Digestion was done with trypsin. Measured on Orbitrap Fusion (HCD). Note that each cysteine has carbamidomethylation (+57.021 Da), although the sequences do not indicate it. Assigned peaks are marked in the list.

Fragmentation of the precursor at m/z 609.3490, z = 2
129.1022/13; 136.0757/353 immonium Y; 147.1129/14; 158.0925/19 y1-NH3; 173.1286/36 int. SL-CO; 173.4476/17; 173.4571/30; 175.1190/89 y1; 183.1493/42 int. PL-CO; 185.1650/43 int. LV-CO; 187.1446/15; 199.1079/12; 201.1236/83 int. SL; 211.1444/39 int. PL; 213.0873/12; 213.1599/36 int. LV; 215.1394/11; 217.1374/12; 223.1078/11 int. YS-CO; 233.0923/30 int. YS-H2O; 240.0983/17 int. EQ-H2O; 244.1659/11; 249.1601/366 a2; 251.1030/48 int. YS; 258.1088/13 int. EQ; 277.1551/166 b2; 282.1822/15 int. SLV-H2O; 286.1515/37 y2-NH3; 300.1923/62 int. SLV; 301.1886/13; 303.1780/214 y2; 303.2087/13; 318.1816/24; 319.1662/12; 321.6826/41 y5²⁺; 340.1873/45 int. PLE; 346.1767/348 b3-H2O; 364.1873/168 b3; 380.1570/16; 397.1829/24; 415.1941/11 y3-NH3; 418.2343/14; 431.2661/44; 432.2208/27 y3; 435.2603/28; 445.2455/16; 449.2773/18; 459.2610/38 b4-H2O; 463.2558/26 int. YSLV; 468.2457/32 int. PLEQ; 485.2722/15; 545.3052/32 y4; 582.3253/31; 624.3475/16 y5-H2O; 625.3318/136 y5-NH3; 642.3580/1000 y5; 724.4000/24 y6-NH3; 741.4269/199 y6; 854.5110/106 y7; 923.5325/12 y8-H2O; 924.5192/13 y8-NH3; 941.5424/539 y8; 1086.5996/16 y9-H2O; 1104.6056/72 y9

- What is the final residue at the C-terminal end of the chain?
  R = arginine.

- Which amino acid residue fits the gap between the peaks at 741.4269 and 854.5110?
  It works out to 113.0841, which fits leucine or isoleucine (L/I) (residue mass 113.0841).

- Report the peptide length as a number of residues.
  Number of residues: 10.

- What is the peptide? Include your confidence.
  {"IYSLVPLEQR": "99%"}

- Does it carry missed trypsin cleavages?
  None.

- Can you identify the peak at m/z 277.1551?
  The ion at m/z 277.1551 is b2, corresponding to the first 2 residues (IY), charge 1+.

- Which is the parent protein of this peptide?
  N-acetylmuramoyl-L-alanine amidase (amiD, D5RC64), residues 104 to 113.